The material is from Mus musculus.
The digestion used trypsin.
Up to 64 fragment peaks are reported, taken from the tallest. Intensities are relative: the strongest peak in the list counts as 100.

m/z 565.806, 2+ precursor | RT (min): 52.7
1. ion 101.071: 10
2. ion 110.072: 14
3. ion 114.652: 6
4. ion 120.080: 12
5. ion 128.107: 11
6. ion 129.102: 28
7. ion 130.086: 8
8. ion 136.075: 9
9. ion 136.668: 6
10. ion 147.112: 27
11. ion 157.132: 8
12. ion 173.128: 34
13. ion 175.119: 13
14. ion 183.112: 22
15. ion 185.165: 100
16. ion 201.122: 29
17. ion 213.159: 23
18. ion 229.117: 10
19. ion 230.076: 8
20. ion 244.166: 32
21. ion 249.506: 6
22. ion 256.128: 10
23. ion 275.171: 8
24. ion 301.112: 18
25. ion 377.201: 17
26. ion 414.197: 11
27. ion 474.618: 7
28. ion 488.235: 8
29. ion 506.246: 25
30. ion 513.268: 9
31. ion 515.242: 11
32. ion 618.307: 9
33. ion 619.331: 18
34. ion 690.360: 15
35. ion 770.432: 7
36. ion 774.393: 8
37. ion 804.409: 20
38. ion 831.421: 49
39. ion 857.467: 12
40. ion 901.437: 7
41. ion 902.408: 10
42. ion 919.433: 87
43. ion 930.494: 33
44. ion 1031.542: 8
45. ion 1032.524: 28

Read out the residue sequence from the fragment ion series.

Precursor m/z 565.806, charge 2+, neutral mass 1129.597 Da.

With water plus a proton (19.018) as the starting point, the y ladder from the C-terminus reads:
y1 147.112: +128.094 = K
y2 275.171: +128.059 = Q
y ion 618.307: +343.136 = a gap (residues unknown)
y ion 774.393: +156.086 = a gap (could be R, or G + V, in either order)
y ion 831.421: +57.028 = G
y ion 930.494: +99.073 = V
y ion 1031.542: +101.048 = T
From the last y ion up to MH+: 99.06 = V

Result: VTVG<gap 156.086><gap 343.136>QK, incomplete where a mass is shown.

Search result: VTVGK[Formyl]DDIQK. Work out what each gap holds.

Gap 156.086 -> K[Formyl] (156.090)
Gap 343.136 -> DDI (343.138)
Whole peptide: calculated 1129.598 Da, measured 1129.597.

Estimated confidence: fairly high
Assigned peaks:
147.112: y1
275.171: y2
618.307: y5
774.393: y6
831.421: y7
930.494: y8
1031.542: y9
201.122: b2
129.102: y1-18
130.086: y1-17
183.112: b2-18
173.128: a2
101.071: imm(Q)